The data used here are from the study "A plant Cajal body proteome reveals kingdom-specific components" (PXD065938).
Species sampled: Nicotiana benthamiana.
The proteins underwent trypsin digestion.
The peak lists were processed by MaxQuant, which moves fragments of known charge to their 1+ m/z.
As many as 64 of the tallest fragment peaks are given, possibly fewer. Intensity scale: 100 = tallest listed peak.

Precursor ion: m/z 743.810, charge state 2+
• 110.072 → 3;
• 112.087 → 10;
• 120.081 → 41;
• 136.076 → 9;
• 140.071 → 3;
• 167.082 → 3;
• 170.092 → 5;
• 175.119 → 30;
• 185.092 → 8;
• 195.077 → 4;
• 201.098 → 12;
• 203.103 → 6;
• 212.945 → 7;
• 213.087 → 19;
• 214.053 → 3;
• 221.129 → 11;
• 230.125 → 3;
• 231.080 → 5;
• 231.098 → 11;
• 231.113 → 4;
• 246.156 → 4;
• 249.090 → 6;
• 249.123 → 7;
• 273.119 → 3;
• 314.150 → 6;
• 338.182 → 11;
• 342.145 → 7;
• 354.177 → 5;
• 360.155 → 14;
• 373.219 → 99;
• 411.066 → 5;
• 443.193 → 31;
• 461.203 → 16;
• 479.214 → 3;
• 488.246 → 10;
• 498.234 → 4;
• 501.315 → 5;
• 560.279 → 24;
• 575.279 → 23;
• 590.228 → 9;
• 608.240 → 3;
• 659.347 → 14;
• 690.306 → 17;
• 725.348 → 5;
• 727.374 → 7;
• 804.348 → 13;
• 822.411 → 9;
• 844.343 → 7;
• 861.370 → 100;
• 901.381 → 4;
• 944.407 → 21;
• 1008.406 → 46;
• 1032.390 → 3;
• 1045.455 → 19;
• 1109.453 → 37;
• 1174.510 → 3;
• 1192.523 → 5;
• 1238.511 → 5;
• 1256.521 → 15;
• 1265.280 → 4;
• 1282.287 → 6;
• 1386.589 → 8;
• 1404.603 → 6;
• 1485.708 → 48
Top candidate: ETFTM[+15.9949]GNDSDPTR
How sure: near certain, 99%
Chemical formula: C59H91N17O26S; Calculated monoisotopic mass: 1485.6042 Da; Intensity explained: 67%; Bonds covered: 10 of 12; Neutral mass: 1485.605 Da; Residues the ladder does not order: E1-T2, P11-T12
Fragment assignments: 861.370: y8, 373.219: y3, 1008.406: y9, 120.081: immonium F, 1109.453: y10, 175.119: y1, 575.279: y5, 944.407: y9-CH4SO, 213.087: b2-H2O, 1045.455: y10-CH4SO, 690.306: y6, 461.203: b4-H2O, 1256.521: y11, 360.155: b3-H2O, 804.348: y7, 231.098: b2, 221.129: int TF-CO, 488.246: y4, 112.087: immonium R-NH3, 249.123: int TF, 844.343: y8-NH3, 249.090: int TM[+15.9949], 203.103: a2, 231.080: int TM[+15.9949]-H2O, 1238.511: y11-H2O, 1192.523: y11-CH4SO, 231.113: int TF-H2O, 608.240: b5-H2O, 479.214: b4